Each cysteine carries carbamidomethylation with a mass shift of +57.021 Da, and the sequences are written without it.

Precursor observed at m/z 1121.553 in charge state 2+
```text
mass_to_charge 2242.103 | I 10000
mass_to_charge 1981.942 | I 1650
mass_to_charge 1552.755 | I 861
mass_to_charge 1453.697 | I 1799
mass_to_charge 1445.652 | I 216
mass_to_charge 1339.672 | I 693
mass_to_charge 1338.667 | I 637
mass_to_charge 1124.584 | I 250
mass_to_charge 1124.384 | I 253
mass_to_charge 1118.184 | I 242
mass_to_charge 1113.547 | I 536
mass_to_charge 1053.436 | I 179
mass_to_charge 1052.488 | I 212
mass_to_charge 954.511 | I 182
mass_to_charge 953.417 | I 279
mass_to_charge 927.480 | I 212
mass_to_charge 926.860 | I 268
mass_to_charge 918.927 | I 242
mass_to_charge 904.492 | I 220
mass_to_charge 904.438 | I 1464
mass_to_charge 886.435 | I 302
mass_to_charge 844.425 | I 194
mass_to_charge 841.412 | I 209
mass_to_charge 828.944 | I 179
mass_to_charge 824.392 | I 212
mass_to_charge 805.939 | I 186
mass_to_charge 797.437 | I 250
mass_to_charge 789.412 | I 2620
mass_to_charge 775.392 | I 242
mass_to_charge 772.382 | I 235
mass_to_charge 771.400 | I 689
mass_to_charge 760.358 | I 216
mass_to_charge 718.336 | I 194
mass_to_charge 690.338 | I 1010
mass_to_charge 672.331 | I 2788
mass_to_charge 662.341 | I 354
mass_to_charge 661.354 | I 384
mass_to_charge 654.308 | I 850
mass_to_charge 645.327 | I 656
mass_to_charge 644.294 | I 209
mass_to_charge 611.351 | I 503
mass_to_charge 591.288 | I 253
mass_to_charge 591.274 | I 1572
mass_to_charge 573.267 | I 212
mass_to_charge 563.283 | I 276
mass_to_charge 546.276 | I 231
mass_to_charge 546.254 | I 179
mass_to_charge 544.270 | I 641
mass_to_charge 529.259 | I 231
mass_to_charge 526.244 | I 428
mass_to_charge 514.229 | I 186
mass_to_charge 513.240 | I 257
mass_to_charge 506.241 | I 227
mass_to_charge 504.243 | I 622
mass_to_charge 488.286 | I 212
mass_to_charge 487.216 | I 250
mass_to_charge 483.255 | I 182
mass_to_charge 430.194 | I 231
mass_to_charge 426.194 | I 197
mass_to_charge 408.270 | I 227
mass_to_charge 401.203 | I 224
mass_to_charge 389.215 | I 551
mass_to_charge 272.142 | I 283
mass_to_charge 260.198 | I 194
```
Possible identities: {"FLQDSVVDPVDTEWFGFLK": "99%"}
Modifications: none
Calculated mass: 2241.0994 Da
Backbone bonds with an ion: 10 of 18
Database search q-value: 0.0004
Fragment ions: 260.198 y2, 389.215 b3, 401.203 internal DSVV, 430.194 internal QDSV, 487.216 b4-NH3, 504.243 b4, 563.283 a5, 573.267 b5-H2O, 591.274 b5, 611.351 y5, 672.331 b6-H2O, 690.338 b6, 718.336 y12-H2O++, 771.400 b7-H2O, 772.382 b7-NH3, 789.412 b7, 797.437 y6, 886.435 b8-H2O, 904.438 b8, 918.927 y16-NH3++, 1338.667 y11, 1339.672 y11 isotope, 1445.652 b13, 1453.697 y12, 1552.755 y13, 1981.942 y17, 2242.103 precursor

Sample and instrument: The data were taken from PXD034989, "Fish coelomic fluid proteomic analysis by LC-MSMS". Proteins were proteolysed with trypsin. Data were collected on timsTOF Pro.